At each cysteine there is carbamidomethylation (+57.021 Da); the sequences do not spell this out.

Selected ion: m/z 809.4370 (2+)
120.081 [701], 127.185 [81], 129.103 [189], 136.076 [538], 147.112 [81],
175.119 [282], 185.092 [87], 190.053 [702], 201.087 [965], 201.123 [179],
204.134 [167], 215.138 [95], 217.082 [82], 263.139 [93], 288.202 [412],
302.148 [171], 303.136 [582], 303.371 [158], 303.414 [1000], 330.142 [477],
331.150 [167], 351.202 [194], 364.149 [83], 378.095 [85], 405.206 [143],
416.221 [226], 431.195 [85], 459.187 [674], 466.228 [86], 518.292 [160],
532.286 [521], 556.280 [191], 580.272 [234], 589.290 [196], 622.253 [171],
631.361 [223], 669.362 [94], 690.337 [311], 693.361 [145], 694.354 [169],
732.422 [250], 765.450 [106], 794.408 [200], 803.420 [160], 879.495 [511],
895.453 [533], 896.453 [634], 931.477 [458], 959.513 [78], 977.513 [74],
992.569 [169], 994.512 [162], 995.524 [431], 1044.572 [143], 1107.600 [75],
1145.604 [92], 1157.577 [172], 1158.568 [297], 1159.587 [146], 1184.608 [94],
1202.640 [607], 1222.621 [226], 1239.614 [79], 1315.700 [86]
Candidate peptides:
  [+42.0106]-M[+15.9949]LLGTIQITGEDLR (90%)
Modified residues: acetylation on the N-terminus and oxidation on M1 | Calculated monoisotopic mass: 1616.8444 Da | Cleavages seen: 11 of 13 | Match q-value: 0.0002 | Protein match: Protein NLRC3 (NLRC3, A0A2B4RVW7)
Peak assignments:
ion	m/z
b1+	190.05
y11+	1202.64
b2+	303.14
y8+	931.48
y2+	288.20
y6+	690.34
y1+	175.12
b3+	416.22
y5+	589.29
b5-H2O+	556.28
y7+	803.42
y9+	1044.57
b6-H2O+	669.36
y11-H2O+	1184.61
y10+	1145.60
y12+	1315.70
Further peaks fit a co-eluting peptide: FTM[+15.9949]DDIFTLLTER, charge 2, m/z 809.40; its peaks: y3+ 405.21, y4+ 518.29, y6+ 732.42, y7+ 879.50, y8+ 992.57, y9+ 1107.60, y10+ 1222.62

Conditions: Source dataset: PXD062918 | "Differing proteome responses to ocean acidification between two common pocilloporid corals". The sample under study is from Stylophora pistillata. The study asks how two pocilloporid corals, Stylophora pistillata and Pocillopora damicornis, adjust their proteomes to ocean acidification. Colonies were kept for about two months in seawater at control (~480 ppm), moderate (~940 ppm) or high (~2800 ppm) pCO2, and whole-body tissue was analysed by label-free quantitative proteomics with three or more replicates per species and treatment. The digestion used trypsin. Fragmentation was carried out by HCD.